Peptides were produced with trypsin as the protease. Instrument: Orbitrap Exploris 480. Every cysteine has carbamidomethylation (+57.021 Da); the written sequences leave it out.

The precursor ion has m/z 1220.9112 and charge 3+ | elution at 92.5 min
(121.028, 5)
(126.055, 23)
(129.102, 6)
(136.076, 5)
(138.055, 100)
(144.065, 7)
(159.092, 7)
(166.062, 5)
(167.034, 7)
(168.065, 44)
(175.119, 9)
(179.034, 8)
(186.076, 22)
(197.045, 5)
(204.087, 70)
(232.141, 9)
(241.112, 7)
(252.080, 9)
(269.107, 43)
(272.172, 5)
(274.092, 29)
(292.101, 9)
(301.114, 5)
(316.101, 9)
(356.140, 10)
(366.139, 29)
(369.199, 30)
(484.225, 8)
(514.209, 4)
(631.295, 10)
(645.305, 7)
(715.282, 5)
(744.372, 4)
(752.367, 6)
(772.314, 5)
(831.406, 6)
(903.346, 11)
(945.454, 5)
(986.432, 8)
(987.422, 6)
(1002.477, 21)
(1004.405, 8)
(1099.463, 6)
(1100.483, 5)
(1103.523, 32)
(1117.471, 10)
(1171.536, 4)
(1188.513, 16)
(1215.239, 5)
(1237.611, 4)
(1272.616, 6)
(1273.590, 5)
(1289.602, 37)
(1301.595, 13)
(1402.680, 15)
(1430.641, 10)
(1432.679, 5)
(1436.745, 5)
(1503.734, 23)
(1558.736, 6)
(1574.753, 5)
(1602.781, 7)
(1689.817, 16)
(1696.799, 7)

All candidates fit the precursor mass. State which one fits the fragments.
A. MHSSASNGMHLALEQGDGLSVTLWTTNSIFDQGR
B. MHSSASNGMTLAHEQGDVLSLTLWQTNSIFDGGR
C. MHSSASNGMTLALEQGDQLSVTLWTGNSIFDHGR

C
The counts of b and y ions that match are 9 for A, 13 for B and 30 for C.

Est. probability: 0.99
Matched peaks: 159.092 [Imm-W]; 175.119 [y1]; 232.141 [y2]; 241.112 [a2]; 269.107 [b2]; 301.114 [QGD internal]; 356.140 [b3]; 369.199 [y3]; 484.225 [y4]; 514.209 [b5]; 631.295 [y5]; 645.305 [y11(2+)]; 715.282 [b7]; 744.372 [y6]; 752.367 [y13(2+)]; 772.314 [b8]; 831.406 [y7]; 903.346 [b9]; 945.454 [y8]; 1002.477 [y9]; 1004.405 [b10]; 1099.463 [b11-18]; 1103.523 [y10]; 1117.471 [b11]; 1188.513 [b12]; 1215.239 [p-17(3+)]; 1272.616 [y23(2+)]; 1289.602 [y11]; 1301.595 [b13]; 1402.680 [y12]; 1430.641 [b14]; 1503.734 [y13]; 1602.781 [y14]; 1689.817 [y15]; 1696.799 [y32(2+)]